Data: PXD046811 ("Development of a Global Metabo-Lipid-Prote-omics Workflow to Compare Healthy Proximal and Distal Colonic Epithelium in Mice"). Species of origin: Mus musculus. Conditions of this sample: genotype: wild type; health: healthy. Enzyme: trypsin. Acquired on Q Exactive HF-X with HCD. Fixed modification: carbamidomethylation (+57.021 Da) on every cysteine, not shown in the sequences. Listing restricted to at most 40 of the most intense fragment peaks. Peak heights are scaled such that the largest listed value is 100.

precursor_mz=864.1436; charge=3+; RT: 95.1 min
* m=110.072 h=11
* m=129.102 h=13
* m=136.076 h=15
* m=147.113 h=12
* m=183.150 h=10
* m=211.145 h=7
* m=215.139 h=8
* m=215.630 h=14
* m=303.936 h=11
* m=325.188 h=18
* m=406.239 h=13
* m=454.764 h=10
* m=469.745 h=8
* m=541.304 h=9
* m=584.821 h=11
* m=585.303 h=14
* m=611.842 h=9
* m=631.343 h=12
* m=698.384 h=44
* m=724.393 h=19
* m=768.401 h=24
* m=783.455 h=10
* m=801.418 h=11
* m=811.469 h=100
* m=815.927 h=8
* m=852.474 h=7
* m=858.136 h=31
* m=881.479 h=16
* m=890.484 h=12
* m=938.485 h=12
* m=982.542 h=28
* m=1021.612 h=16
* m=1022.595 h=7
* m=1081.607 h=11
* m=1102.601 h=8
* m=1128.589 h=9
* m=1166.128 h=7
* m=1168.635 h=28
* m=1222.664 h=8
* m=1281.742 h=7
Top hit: RDEALILPINSSLSVTLHQDQLK
Confidence: 99%
PTMs: none; Elemental formula: C113H192N32O37; Mass error: -1.4 ppm; Bonds covered: 14 of 22; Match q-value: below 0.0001; Observed mass: 2589.409 Da
Ions assigned:
110.07 → imm(H)
129.10 → y1-18
147.11 → y1
183.15 → int LP-28
211.15 → int LP
215.14 → int TL
325.19 → int PIN
406.24 → b7^2+
454.76 → b8^2+
541.30 → y9^2+
584.82 → y10^2+
585.30 → b5
611.84 → b11^2+
631.34 → y5
698.38 → b6
768.40 → y6
811.47 → b7
858.14 → p-18^3+
881.48 → y7
890.48 → y16^2+
982.54 → y8
1021.61 → b9
1081.61 → y9
1166.13 → b21^2+
1168.64 → y10